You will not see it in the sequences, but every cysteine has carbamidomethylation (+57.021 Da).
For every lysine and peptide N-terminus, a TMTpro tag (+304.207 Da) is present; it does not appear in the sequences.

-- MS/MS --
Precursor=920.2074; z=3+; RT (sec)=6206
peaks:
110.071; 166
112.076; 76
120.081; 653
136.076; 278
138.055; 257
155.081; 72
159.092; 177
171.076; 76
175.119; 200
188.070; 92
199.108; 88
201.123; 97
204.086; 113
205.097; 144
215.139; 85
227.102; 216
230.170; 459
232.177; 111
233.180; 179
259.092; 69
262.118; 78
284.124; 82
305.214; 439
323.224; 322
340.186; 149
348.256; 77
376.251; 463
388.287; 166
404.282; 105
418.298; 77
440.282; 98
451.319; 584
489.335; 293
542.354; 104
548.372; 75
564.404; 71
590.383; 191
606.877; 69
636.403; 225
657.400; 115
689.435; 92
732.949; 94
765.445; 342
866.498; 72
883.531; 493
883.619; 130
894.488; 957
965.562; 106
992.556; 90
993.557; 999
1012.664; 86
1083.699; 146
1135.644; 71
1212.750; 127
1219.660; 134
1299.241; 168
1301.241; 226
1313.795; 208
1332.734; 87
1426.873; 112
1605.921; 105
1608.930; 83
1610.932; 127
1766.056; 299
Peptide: ALFEEVPELLTEAEKK
Posterior probability: 99%
PTMs: only the fixed ones; Monoisotopic mass: 2757.5986 Da; Mass error: +0.6 ppm; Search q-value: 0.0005; From protein: Bifunctional purine biosynthesis protein ATIC (ATIC, P31939)
Peaks accounted for: b6 at 993.557 | b5 at 894.488 | immonium F at 120.081 | y1 at 451.319 | y10^2 at 883.531 | b1 at 376.251 | cleaved tag at 305.214 | b4 at 765.445 | y10 at 1766.056 | b2 at 489.335 | b3 at 636.403 | internal PE at 227.102 | y6 at 1313.795 | internal PEL at 340.186 | y4 at 1083.699 | b8 at 1219.660 | y2 at 883.619 | y5 at 1212.750 | y6^2 at 657.400 | y7 at 1426.873 | a6 at 965.562 | y4^2 at 542.354 | internal PE-28 at 199.108 | b9 at 1332.734 | y3 at 1012.664 | internal LT at 215.139 | a1 at 348.256 | a5 at 866.498 | y14^2 at 1135.644 | y5^2 at 606.877 | internal EE at 259.092

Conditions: The sample material stems from Homo sapiens. The protease used was trypsin. Instrument = Orbitrap Exploris 480; fragmentation = HCD.